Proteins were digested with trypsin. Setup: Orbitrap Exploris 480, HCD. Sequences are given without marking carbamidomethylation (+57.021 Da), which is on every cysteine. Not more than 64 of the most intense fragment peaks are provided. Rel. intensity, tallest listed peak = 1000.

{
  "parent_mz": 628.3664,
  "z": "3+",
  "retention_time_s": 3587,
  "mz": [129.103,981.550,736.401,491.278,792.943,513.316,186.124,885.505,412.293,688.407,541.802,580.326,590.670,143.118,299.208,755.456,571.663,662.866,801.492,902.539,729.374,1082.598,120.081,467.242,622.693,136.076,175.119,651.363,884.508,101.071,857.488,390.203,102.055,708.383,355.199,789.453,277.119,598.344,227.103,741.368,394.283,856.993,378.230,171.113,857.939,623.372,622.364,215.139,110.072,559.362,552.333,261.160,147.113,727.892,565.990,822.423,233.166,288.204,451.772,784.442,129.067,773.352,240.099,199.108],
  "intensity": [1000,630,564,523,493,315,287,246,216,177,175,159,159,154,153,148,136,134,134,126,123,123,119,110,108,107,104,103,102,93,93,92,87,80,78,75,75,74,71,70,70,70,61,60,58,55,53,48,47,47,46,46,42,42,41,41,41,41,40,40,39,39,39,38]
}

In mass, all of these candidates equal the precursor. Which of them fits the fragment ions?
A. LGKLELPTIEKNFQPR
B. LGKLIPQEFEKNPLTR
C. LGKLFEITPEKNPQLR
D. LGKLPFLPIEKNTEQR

The answer is C, LGKLFEITPEKNPQLR.

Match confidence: 99%
Peak labels:
| m/z | ion |
|---|---|
| 981.550 | y8 |
| 736.401 | y12 2+ |
| 491.278 | y8 2+ |
| 792.943 | y13 2+ |
| 513.316 | y4 |
| 186.124 | int GK |
| 885.505 | y15 2+ |
| 412.293 | b4 |
| 688.407 | b6 |
| 541.802 | y9 2+ |
| 590.670 | y15 3+ |
| 143.118 | a2 |
| 299.208 | b3 |
| 755.456 | y6 |
| 571.663 | y14 3+ |
| 662.866 | y11 2+ |
| 801.492 | b7 |
| 902.539 | b8 |
| 1082.598 | y9 |
| 120.081 | imm F |
| 622.693 | p-NH3 3+ |
| 175.119 | y1 |
| 101.071 | imm Q |
| 857.488 | y14 2+ isotope |
| 390.203 | int LFE |
| 102.055 | imm E |
| 355.199 | int PEK |
| 277.119 | int FE |
| 598.344 | y10 2+ |
| 227.103 | int PE |
| 394.283 | b4-H2O |
| 856.993 | y14 2+ |
| 378.230 | y6 2+ |
| 171.113 | b2 |
| 622.364 | p-H2O 3+ |
| 215.139 | int IT |
| 559.362 | b5 |
| 261.160 | int LF |
| 727.892 | y12-NH3 2+ |
| 233.166 | int LF-CO |
| 288.204 | y2 |
| 451.772 | b8 2+ |
| 199.108 | int TP |
Probable second peptide in the scan: RFYLAGNQEQEFLKYQQEQGGHQSQK, charge 5, m/z 629.11; its peaks: y1 147.113, b3 467.242, b4 580.326, b5 651.363, b6 708.383, y7 741.368, b7 822.423